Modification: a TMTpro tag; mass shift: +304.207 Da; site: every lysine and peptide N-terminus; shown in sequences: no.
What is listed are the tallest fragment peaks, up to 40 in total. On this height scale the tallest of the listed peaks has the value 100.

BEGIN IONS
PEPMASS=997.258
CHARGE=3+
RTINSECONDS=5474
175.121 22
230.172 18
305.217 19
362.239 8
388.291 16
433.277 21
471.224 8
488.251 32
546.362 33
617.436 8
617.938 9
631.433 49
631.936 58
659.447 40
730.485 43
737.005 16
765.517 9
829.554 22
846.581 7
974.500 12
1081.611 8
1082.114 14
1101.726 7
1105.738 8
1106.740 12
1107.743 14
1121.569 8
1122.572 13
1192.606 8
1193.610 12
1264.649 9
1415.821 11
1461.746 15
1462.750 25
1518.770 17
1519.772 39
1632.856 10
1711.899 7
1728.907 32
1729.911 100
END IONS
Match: GALLAVKPLGPTAAFSASQIPSER
Conf.: very high, 99%
PTMs: only the fixed ones | Monoisotopic mass: 2988.7257 Da | Bonds covered: 14 of 23 | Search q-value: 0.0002 | Organism: Mus musculus | Precursor neutral mass: 2988.752 Da | Order not fixed by the main ion series: P8-L9, P11-A13, S16-I20, P21-E23
Peak labels:
y1 175.12
cleaved tag 305.22
b1 362.24
b2 433.28
y4-NH3 471.22
y4 488.25
b3 546.36
b7^2+ 631.43
b7^2+ isotope 631.94
b4 659.45
b5 730.49
b6 829.55
y9 974.50
y10 1121.57
y11 1192.61
y14 1461.75
y14 isotope 1462.75
y15 1518.77
y17 1728.91

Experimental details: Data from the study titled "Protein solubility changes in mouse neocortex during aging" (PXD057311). The sample originates from Mus musculus. Sample details: run type: fraction series; material: neocortex; fraction: basic pH fraction 42. For digestion, trypsin was used. Instrument: Orbitrap Exploris 480; fragmentation: HCD.